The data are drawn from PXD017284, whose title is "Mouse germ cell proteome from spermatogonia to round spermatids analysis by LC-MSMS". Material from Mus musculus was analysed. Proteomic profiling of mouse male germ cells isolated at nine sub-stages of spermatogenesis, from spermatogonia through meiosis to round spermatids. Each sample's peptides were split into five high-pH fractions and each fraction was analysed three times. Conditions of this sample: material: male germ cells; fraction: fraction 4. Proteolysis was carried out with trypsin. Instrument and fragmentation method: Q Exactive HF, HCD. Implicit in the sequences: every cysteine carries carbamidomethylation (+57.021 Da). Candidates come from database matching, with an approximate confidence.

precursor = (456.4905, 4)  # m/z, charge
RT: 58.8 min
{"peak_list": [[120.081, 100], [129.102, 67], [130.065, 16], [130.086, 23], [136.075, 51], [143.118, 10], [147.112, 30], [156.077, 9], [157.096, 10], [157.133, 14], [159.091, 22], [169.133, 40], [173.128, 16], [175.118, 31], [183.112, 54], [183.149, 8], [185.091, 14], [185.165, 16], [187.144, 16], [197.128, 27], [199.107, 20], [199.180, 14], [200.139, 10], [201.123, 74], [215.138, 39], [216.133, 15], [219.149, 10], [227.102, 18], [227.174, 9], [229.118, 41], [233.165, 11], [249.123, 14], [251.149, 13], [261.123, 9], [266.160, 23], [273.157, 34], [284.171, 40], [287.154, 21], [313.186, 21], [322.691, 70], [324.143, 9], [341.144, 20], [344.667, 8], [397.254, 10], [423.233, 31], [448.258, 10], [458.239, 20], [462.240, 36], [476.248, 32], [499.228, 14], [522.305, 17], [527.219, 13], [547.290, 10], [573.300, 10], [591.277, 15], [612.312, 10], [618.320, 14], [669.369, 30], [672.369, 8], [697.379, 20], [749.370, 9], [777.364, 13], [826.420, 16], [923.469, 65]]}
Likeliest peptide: LDPSKYPVPENWLHK [99%]
Mass error: -4.6 ppm | Share of listed intensity explained: 41% | Bonds covered: 7 of 14 | Protein match: Flap endonuclease 1 (Fen1, P39749) | Position in protein: 261-275 | Precursor neutral mass: 1821.933 Da | Stretches of unproven order: L1-D2, P3-V8, N11-W12
Assigned peaks: 129.10 y1-18; 130.09 y1-17; 136.08 immonium Y; 147.11 y1; 159.09 immonium W; 201.12 a2; 229.12 b2; 266.16 y2-18; 284.17 y2; 313.19 PSK internal; 341.14 PEN internal; 397.25 y3; 462.24 y7^2; 476.25 PSKY internal; 573.30 PSKYP internal; 672.37 PSKYPV internal; 697.38 y5; 777.36 PENWLH internal; 826.42 y6; 923.47 y7